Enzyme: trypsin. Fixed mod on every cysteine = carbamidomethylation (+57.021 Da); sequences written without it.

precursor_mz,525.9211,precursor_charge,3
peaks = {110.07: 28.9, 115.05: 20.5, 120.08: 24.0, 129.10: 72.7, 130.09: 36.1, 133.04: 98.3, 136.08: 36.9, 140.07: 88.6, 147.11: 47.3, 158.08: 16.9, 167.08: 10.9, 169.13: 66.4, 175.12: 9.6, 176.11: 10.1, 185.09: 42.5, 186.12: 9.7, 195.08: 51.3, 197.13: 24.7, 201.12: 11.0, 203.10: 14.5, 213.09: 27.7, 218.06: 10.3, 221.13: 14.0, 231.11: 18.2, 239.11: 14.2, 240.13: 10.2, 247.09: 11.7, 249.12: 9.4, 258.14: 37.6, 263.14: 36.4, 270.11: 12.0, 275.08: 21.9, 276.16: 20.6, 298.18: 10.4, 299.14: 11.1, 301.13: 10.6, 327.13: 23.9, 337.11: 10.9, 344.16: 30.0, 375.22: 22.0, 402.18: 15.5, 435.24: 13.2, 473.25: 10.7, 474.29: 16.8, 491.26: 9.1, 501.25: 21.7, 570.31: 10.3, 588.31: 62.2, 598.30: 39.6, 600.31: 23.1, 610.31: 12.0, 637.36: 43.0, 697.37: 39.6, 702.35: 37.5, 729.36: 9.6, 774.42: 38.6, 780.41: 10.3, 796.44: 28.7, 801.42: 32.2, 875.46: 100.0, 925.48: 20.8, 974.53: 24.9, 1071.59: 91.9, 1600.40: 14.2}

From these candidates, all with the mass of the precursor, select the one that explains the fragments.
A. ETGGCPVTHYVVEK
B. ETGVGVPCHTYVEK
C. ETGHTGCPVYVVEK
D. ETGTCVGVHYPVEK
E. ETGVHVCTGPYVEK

Answer: A (ETGGCPVTHYVVEK). Matched b and y fragment ions: 9 for A, 3 for B, 5 for C, 3 for D and 3 for E.

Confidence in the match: 99%
Fragment assignments: y(1) +K at 147.11 | y(2) +E at 276.16 | y(3) +V at 375.22 | y(4) +V at 474.29 | y(5) +Y at 637.36 | y(6) +H at 774.42 | y(7) +T at 875.46 | y(8) +V at 974.53 | y(9) +P at 1071.59 | y(1)-H2O at 129.10 | y(1)-NH3 at 130.09 | y(2)-H2O at 258.14 | b(2)-H2O at 213.09 | b(3)-H2O at 270.11 | b(4)-H2O at 327.13 | a(2) at 203.10 | internal GGC at 275.08 | internal PVT at 298.18 | internal THY at 402.18 | internal PVTH at 435.24 | internal VTHY at 501.25 | internal PVTHY at 598.30 | internal PVTHYV at 697.37 | Imm-H at 110.07 | Imm-C(cam) at 133.04 | Imm-Y at 136.08